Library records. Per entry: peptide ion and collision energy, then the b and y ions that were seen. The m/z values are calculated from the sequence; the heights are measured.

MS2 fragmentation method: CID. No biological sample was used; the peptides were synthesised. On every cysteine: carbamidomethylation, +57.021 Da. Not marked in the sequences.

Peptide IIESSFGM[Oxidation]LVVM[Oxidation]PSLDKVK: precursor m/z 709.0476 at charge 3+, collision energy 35
227.175	16	b2
245.155	1	y4++
246.181	1	y2
345.213	1	y6++
356.218	6	b3
374.276	1	y3
393.740	2	y7++
443.250	4	b4
467.257	2	y8++
489.303	1	y4
516.792	4	y9++
530.282	3	b5
566.326	2	y10++
602.387	3	y5
622.868	4	y11++
677.350	9	b6
689.419	5	y6
696.385	7	y12++
724.896	30	y13++
786.472	6	y7
798.430	40	y14++
841.946	33	y15++
881.407	1	b8
885.462	100	y16++
933.507	4	y8
990.015	2	b18++
994.491	2	b9
1032.576	2	y9
1093.560	1	b10
1131.644	1	y10
1192.628	1	b11
1244.728	1	y11
1339.664	1	b12
1391.764	1	y12

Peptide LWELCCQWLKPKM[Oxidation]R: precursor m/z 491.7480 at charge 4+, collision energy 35
175.119	1	y1
183.106	1	y4+++
263.499	1	y6+++
274.155	1	y4++
300.171	14	b2
322.154	1	y2
325.525	1	y7+++
338.202	2	y5++
368.211	1	y8+++
394.744	3	y6++
421.555	1	y9+++
429.213	3	b3
450.249	1	y3
474.898	5	y10+++
512.593	8	y11+++
542.297	2	b4
547.302	2	y4
548.279	1	b12+++
551.813	3	y8++
555.607	100	y12+++
631.828	5	y9++
675.397	1	y5
702.328	1	b5
709.341	1	b10++
711.844	5	y10++
757.868	6	b11++
768.386	5	y11++
788.481	1	y6
832.907	1	y12++
862.359	1	b6
925.947	1	y13++
974.560	1	y7
990.417	1	b7
1176.496	1	b8
1289.581	1	b9

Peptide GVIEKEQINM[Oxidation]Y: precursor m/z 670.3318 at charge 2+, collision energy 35
182.081	1	y1
264.163	1	b5++
270.181	6	b3
328.684	1	b6++
329.117	18	y2
399.224	12	b4
443.159	68	y3
449.256	1	b8++
471.223	1	y7++
506.277	4	b9++
527.319	8	b5
535.745	1	y8++
556.244	27	y4
579.795	50	b10++
592.287	56	y9++
641.821	1	y10++
656.361	15	b6
684.302	7	y5
784.420	37	b7
813.345	13	y6
897.504	100	b8
941.440	19	y7
1011.547	16	b9
1070.482	18	y8
1158.582	2	b10
1183.566	4	y9